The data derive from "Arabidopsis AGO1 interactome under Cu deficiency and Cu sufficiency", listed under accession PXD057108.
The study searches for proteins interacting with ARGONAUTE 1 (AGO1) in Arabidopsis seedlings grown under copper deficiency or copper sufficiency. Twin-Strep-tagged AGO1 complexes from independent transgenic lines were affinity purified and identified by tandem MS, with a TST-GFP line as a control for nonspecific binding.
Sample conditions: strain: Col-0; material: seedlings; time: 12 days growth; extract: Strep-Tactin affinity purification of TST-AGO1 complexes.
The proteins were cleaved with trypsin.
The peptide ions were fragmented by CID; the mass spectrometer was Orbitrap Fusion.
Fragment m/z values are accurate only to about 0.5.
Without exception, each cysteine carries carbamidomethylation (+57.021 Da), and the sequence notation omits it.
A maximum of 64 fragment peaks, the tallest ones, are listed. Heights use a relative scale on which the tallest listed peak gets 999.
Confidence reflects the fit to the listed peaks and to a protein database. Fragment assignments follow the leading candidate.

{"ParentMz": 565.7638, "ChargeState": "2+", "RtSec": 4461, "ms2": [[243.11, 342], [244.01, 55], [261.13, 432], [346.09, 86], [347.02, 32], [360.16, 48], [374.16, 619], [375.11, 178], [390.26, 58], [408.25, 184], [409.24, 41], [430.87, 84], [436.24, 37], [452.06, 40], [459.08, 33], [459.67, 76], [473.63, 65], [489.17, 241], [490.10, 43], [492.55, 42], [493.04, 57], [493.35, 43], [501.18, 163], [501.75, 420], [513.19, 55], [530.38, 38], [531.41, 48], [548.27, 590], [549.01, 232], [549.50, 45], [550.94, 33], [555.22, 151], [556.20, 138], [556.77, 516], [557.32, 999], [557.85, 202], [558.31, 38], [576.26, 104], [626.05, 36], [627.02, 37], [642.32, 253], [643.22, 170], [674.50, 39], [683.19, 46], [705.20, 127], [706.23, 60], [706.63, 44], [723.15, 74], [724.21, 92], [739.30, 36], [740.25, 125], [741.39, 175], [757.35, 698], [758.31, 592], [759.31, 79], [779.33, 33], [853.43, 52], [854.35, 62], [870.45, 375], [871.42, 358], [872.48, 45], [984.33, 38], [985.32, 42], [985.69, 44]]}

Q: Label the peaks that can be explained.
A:
m/z 408.25: y3
m/z 555.22: y4
m/z 642.32: y5
m/z 757.35: y6
m/z 870.45: y7
m/z 501.18: y8^2
m/z 374.16: b3
m/z 489.17: b4
m/z 576.26: b5
m/z 984.33: b8
m/z 390.26: y3-H2O
m/z 739.30: y6-H2O
m/z 740.25: y6-NH3
m/z 853.43: y7-NH3
m/z 705.20: b6-H2O
m/z 346.09: a3
m/z 243.11: b2-H2O or y2-H2O
m/z 261.13: y2 or b2
m/z 556.77: precursor-H2O^2
m/z 375.11: b3+i
m/z 409.24: y3+i
m/z 490.10: b4+i
m/z 706.23: b6-H2O+i

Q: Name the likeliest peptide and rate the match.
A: [+42.0106]-SMLDSFFNK
Confidence: 99%
Alternatives: none

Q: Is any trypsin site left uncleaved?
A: There are none.

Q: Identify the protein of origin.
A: Regulator of Vps4 activity in the MVB pathway protein (ISTL1, F4HUX0), residues 2 to 10; the same sequence is also encoded elsewhere (other genes: 4).

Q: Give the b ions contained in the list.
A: b3, b4, b5 and b8.